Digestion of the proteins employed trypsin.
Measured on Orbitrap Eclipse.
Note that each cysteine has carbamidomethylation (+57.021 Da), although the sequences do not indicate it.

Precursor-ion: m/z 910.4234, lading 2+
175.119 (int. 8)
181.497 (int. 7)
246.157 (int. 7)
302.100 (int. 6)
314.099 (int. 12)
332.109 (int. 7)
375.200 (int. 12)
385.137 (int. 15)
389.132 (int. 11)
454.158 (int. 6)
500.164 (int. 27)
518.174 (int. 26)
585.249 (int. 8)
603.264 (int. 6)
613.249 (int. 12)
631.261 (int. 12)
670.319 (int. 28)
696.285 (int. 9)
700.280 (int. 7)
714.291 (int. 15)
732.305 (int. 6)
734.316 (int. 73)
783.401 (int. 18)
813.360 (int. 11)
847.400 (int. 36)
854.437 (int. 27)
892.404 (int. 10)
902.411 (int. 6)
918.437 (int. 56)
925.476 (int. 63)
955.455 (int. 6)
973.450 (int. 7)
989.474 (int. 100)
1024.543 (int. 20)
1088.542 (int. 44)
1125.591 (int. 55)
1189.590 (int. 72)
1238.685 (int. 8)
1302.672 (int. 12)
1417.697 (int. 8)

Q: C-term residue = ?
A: Arginine (R).

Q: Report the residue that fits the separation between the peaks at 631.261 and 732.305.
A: Taking the difference yields 101.044, in agreement with threonine (T), residue mass 101.048.

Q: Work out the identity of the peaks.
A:
m/z 175.119: y1
m/z 246.157: y2
m/z 302.100: internal-DAD
m/z 314.099: b3-H2O
m/z 332.109: b3
m/z 375.200: y3
m/z 385.137: b4-H2O
m/z 389.132: internal-SDAD
m/z 500.164: b5-H2O
m/z 518.174: b5
m/z 603.264: a6
m/z 613.249: b6-H2O
m/z 631.261: b6
m/z 670.319: y6-CH4SO
m/z 714.291: b7-H2O
m/z 732.305: b7
m/z 734.316: y6
m/z 783.401: y7-CH4SO
m/z 813.360: b8-H2O
m/z 847.400: y7
m/z 854.437: y8-CH4SO
m/z 902.411: b9
m/z 918.437: y8
m/z 925.476: y9-CH4SO
m/z 973.450: b10
m/z 989.474: y9
m/z 1024.543: y10-CH4SO
m/z 1088.542: y10
m/z 1125.591: y11-CH4SO
m/z 1189.590: y11
m/z 1302.672: y12
m/z 1417.697: y13

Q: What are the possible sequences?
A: ESDADITVAALPM[+15.9949]DEAR, 0.99

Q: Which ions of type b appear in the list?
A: b3, b5, b6, b7, b9 and b10.

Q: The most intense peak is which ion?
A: The peak at m/z 989.474 belongs to y9, i.e. the last 9 residues (AALPMDEAR), charge 1+.

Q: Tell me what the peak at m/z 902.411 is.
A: At m/z 902.411: b9, corresponding to the first 9 residues (ESDADITVA), charge 1+.